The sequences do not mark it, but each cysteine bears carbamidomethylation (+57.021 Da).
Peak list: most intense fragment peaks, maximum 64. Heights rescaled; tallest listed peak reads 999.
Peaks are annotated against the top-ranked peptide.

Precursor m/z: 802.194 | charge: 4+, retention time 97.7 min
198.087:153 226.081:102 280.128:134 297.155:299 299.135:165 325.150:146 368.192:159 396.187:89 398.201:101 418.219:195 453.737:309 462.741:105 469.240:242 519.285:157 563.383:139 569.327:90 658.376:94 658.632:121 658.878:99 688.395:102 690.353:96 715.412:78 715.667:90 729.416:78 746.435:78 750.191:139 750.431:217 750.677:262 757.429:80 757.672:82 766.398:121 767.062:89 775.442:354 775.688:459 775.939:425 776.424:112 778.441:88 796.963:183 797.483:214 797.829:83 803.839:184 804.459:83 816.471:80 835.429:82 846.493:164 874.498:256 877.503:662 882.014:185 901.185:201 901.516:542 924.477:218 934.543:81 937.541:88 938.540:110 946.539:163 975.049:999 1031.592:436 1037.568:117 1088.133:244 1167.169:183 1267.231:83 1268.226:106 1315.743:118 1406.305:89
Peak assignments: 746.435 y7; 874.498 y9 +AG; 796.963 y16^2; 846.493 y17^2 +V; 882.014 y18^2 +A; 946.539 y19^2 +E; 975.049 y20^2 +G; 1031.592 y21^2 +I; 1088.133 y22^2 +L; 1167.169 y24^2 +SA; 778.441 y24^3; 1267.231 y26^2 +SL; 1315.743 y27^2 +P; 877.503 y27^3; 901.185 y28^3 +A; 729.416 y7-NH3; 937.541 y19-H2O^2; 569.327 int(PSLSAL); 901.516 y28^3 M+1
Top hit: [Carbamyl]-M[Oxidation]SQVAPSLSALIGEAVGARLIAHAGSLTNLAK
Chance of being right: 90%
Modifications: carbamylation on the N-terminus and oxidation on M1
Chemical formula: C138H237N41O44S
Share of listed intensity explained: 41%
Bonds covered: 13 of 31
Protein: Nucleolar protein 56 (NOP56, O00567)
Position in protein: 289-320
Taxon: Homo sapiens
Neutral mass: 3204.747 Da

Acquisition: The sample was taken from Homo sapiens. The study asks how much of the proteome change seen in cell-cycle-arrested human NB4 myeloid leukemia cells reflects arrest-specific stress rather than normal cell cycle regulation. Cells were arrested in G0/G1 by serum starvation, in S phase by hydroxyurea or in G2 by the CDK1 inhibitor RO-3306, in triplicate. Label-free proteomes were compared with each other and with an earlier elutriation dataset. Recorded for this sample: strain: NB4; material: cells; medium: RPMI-1640; method: label-free nanoLC-MS/MS, Q Exactive, Top10 HCD. The digestion used trypsin. MS/MS fragmentation: HCD.